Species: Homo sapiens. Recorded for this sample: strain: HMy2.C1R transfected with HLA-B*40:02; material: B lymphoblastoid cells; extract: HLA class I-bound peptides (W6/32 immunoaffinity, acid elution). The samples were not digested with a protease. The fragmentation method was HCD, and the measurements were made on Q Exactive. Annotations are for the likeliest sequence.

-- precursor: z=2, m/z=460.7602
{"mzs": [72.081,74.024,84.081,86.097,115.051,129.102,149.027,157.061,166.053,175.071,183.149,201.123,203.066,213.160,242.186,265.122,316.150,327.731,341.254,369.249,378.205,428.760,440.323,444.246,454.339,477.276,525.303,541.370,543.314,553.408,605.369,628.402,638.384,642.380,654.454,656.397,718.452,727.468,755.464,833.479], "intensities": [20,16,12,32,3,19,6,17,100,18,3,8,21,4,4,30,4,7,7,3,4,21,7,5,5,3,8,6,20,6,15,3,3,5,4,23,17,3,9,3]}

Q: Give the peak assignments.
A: y1+ (166.053), y2+ (265.122), y3+ (378.205), y4+ (477.276), y5+ (605.369), y6+ (718.452), y7+ (833.479), b2+ (203.066), b3+ (316.150), b4+ (444.246), b5+ (543.314), b6+ (656.397), b7+ (755.464), y2-CH4SO+ (201.123), y5-CH4SO+ (541.370), y6-CH4SO+ (654.454), b5-H2O+ (525.303), b6-H2O+ (638.384), a2+ (175.071), a6+ (628.402), a7+ (727.468), precursor-CH4SO++ (428.760), int(VI) (213.160), int(LK) (242.186), int(LKV) (341.254), int(KVIV) (440.323), int(LKVI) (454.339), immonium V (72.081), immonium K-NH3 (84.081), immonium L/I (86.097)

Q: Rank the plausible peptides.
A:
1) SDLKVIVM(ox) (99%)

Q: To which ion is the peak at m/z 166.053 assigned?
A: m/z: 166.053 | Ion: y1+ | Description: the last residue (M), charge 1+

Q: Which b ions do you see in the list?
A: b2, b3, b4, b5, b6 and b7.

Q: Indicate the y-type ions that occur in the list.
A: y1, y2, y3, y4, y5, y6 and y7.

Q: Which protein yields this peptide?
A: ATP-dependent RNA helicase DHX15 (DHX15, O43143), residues 284 to 291.